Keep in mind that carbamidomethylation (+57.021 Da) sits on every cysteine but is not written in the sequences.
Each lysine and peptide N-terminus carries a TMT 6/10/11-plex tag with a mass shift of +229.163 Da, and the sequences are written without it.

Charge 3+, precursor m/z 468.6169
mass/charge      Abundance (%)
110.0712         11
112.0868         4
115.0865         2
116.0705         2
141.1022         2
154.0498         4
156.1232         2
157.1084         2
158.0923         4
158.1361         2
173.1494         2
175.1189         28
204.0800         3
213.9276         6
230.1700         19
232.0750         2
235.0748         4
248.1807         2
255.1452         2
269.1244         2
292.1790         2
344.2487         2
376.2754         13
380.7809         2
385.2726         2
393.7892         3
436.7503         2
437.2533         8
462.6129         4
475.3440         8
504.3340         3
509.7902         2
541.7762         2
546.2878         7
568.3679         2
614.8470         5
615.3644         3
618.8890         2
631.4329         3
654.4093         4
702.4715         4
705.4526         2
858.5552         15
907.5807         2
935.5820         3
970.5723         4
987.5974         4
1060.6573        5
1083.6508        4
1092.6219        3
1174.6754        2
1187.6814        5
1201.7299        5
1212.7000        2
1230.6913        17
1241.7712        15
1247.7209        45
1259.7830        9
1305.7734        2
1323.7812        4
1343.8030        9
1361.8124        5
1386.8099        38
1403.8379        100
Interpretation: RKDEIER
Posterior probability: 90%
Theoretical neutral mass: 1402.8298 Da; Error: -0.7 ppm; Share of listed intensity explained: 41%; Cleavages seen: 4 of 6; Measured neutral mass: 1402.829 Da; Residues the ladder does not order: K2-D3, I5-E6
Assigned peaks: {"R-17 immonium": 112.0868, "y1-18": 157.1084, "y1-17": 158.0923, "y1": 175.1189, "tag ion": 230.1700, "precursor-18^3": 462.6129, "y6^2": 509.7902, "y4": 546.2878, "b6^2": 615.3644, "b3": 858.5552, "b4-17": 970.5723, "b4": 987.5974, "b5-17": 1083.6508, "b6-17": 1212.7000, "precursor": 1403.8379}

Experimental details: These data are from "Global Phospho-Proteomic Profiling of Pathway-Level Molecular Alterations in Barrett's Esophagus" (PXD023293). The sample under study is from Homo sapiens. Sample details: material: esophageal biopsy; multiplexed: Barrett's esophagus, paired adjacent normal and non-Barrett's control biopsies. The proteins underwent trypsin digestion. Note that the instrument was Q Exactive HF-X. Peaks come from MaxQuant's processed lists, in which most multiply charged fragments are given as 1+.